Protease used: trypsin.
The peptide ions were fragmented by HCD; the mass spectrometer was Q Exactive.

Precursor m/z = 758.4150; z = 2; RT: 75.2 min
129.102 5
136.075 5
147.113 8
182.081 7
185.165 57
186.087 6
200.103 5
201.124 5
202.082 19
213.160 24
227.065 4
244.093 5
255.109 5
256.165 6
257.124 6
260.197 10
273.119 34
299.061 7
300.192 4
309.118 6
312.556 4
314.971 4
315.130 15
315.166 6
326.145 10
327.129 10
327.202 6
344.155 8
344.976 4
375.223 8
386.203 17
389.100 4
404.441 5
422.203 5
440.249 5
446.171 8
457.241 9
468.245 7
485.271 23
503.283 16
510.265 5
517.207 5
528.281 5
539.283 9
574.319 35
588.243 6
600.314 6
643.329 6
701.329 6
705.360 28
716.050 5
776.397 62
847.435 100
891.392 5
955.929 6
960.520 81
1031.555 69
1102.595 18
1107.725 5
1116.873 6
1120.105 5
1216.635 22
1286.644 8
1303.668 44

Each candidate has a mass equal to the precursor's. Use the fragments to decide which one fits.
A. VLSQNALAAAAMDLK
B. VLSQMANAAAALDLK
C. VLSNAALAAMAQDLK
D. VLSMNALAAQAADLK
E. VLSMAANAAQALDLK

Result: C, VLSNAALAAMAQDLK.

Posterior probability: 99%
Peak identities: 129.102: y1-H2O | 147.113: y1 | 185.165: a2 | 186.087: internal-NA | 200.103: internal-AQ | 201.124: internal-LS | 202.082: internal-SN | 213.160: b2 | 244.093: internal-QD | 255.109: internal-SNA-H2O | 256.165: internal-AAL | 257.124: internal-NAA | 260.197: y2 | 273.119: internal-SNA | 300.192: b3 | 315.130: internal-AQD | 315.166: internal-LSN | 327.202: internal-AALA | 344.155: internal-SNAA | 375.223: y3 | 386.203: internal-LSNA | 446.171: internal-MAQD | 468.245: b5-NH3 | 485.271: b5 | 503.283: y4 | 539.283: b6-NH3 | 574.319: y5 | 643.329: y13-H2O^2 | 705.360: y6 | 776.397: y7 | 847.435: y8 | 960.520: y9 | 1031.555: y10 | 1102.595: y11 | 1216.635: y12 | 1286.644: y13-NH3 | 1303.668: y13